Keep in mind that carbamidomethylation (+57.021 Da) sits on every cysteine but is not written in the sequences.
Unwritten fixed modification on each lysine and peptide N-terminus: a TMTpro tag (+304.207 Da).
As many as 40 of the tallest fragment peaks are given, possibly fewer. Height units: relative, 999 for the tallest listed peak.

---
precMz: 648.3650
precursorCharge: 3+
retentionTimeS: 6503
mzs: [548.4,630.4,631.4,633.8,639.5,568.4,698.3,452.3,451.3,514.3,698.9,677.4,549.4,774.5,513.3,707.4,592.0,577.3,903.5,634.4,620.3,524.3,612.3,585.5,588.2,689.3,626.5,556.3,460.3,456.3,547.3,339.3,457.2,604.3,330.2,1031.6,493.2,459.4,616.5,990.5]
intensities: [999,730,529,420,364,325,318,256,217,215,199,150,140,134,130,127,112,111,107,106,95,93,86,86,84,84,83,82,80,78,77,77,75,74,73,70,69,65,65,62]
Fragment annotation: [(339.3, "y3^2"), (451.3, "y1"), (452.3, "b5^2"), (548.4, "y2"), (549.4, "y2+i"), (568.4, "b7-H2O^2"), (577.3, "b7^2"), (633.8, "b8^2"), (677.4, "y3"), (689.3, "b3-H2O or b9-H2O^2"), (698.3, "b9^2"), (707.4, "b3"), (903.5, "b5"), (990.5, "b6")]
Candidate sequences:
  CELPVSYLEPK [almost certain]
Molecular formula: C76[13C]14H145N15[15N]4O25S; Mass error: +0.0 ppm; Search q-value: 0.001; Source protein: Sideroflexin-2 (SFXN2, Q96NB2); Protein positions: 290-300; Taxon: Homo sapiens

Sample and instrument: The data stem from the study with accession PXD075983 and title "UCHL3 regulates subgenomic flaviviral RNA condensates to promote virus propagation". The sample was obtained from Homo sapiens. Experimental condition: strain: HEK293; material: streptavidin pulldown of cell lysate; extract: biotinylated proteins (BASU proximity labelling, streptavidin enrichment); mixed conditions: ZIKV sfRNA-BoxB or control RNA motif, Zika virus or mock infection. Digestion enzyme: trypsin. Fragmentation by CID; spectra measured on Q Exactive HF. Fragments were measured at unit resolution, so match them within 0.5 m/z.